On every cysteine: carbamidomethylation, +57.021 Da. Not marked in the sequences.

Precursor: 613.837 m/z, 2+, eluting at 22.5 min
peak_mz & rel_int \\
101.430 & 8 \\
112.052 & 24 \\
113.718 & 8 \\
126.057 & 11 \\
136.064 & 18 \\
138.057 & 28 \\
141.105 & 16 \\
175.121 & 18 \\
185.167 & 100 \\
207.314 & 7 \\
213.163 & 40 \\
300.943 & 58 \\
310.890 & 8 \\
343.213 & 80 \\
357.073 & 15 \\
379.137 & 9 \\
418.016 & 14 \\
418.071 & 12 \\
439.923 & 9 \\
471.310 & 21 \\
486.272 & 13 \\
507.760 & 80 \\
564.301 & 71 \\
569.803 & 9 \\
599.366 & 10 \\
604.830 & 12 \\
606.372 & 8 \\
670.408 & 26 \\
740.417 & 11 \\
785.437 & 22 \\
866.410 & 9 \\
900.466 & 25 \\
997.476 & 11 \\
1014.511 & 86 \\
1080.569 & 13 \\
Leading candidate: VLNDDAQKPAR (confidence 0.99)
Modified residues: none
Chemical formula: C51H87N17O18
Share of listed intensity explained: 66%
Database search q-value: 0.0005
Species: Carnobacterium maltaromaticum
Observed mass: 1225.659 Da
Order taken from the database: P9-A10
Identified fragments:
- y(1), 175.121
- a(2), 185.167
- b(2), 213.163
- y(3), 343.213
- y(4), 471.310
- y(9)^2, 507.760
- y(10)^2, 564.301
- y(5), 599.366
- p-H2O^2, 604.830
- y(6), 670.408
- y(7), 785.437
- y(8), 900.466
- y(9)-NH3, 997.476
- y(9), 1014.511

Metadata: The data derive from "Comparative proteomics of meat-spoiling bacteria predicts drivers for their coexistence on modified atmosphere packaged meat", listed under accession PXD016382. Experimental condition: material: bacterial cells; medium: meat simulation medium; time: exponential growth phase. For digestion, trypsin was used. These are HCD spectra acquired on Q Exactive HF-X.